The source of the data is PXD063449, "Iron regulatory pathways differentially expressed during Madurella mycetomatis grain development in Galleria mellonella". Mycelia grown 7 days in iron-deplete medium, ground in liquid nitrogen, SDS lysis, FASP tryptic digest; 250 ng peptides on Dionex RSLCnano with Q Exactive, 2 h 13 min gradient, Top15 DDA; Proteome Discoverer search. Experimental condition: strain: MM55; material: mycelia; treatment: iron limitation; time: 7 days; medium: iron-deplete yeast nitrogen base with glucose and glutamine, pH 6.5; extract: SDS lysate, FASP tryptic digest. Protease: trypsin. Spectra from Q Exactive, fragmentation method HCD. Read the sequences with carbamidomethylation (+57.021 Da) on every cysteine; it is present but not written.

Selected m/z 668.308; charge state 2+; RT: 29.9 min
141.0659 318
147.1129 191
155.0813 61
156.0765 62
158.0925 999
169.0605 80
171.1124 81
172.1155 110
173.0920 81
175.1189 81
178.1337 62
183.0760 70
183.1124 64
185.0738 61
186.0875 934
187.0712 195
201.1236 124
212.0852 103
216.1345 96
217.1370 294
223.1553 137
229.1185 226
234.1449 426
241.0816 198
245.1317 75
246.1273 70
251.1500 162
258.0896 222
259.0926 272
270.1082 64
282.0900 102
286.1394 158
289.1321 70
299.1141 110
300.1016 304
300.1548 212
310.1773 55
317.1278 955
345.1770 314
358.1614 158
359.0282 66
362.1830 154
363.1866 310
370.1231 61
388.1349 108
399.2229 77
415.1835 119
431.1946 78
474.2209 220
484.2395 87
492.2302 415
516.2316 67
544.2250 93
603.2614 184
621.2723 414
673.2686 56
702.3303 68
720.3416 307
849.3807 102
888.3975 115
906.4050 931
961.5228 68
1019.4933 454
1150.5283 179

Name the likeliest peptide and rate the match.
{"NAMLGEVEEESK": "99%"}

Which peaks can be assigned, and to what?
147.1129 (y1); 158.0925 (a2); 169.0605 (b2-17); 171.1124 (internal LG); 186.0875 (b2); 187.0712 (internal GE); 201.1236 (internal EV-28); 216.1345 (y2-18); 217.1370 (internal ML-28); 229.1185 (internal EV); 234.1449 (y2); 241.0816 (internal EE-18); 245.1317 (internal ML); 259.0926 (internal EE); 286.1394 (internal GEV); 289.1321 (a3); 299.1141 (b3-18); 300.1016 (b3-17); 300.1548 (internal LGE); 317.1278 (b3); 345.1770 (y3-18); 358.1614 (internal EVE); 363.1866 (y3); 370.1231 (internal EEE-18); 388.1349 (internal EEE); 399.2229 (internal LGEV); 415.1835 (internal GEVE); 431.1946 (internal MLGE); 474.2209 (y4-18); 492.2302 (y4); 603.2614 (y5-18); 621.2723 (y5); 702.3303 (y6-18); 720.3416 (y6); 849.3807 (y7); 888.3975 (y8-18); 906.4050 (y8); 1019.4933 (y9); 1150.5283 (y10)

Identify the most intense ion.
That peak, m/z 158.0925, is a2: the first 2 residues (NA), charge 1+, minus CO.

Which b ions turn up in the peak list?
b2 and b3.